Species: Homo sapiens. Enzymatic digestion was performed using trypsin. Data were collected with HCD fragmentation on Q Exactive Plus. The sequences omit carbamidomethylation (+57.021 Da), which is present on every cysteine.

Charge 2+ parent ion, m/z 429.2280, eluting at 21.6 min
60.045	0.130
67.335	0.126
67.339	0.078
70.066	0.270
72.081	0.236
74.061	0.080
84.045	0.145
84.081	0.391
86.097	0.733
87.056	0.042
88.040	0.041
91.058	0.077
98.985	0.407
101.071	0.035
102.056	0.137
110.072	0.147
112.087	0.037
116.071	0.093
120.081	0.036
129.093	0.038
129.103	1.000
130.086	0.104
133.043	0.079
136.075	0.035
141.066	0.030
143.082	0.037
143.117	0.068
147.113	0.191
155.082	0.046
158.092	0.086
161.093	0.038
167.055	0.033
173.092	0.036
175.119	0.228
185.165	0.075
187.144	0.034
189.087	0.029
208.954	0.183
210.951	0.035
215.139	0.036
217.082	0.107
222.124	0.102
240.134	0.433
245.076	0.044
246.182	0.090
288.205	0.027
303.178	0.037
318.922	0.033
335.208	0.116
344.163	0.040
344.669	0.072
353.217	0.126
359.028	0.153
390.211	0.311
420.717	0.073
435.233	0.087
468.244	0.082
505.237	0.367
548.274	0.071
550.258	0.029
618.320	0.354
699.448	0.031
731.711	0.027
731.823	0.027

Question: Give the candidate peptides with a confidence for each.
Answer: [Gln->pyro-Glu]-QKLDSQR (prob. 0.99)

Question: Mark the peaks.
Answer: {"175.119": "y1+", "303.178": "y2+", "390.211": "y3+", "505.237": "y4+", "618.320": "y5+", "240.134": "b2+", "353.217": "b3+", "468.244": "b4+", "158.092": "y1-NH3+", "222.124": "b2-H2O+", "335.208": "b3-H2O+", "84.045": "a1+", "420.717": "precursor-NH3++", "60.045": "Imm-S", "84.081": "Imm-K-NH3", "86.097": "Imm-L/I", "88.040": "Imm-D", "101.071": "Imm-Q", "112.087": "Imm-R-NH3"}

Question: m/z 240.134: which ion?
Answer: m/z 240.134 is labelled b2+, which refers to the first 2 residues (QK), charge 1+.

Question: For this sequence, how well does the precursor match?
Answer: Compared with the calculated m/z (429.2274), the error amounts to +1.4 ppm.

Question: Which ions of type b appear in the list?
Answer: b2, b3 and b4.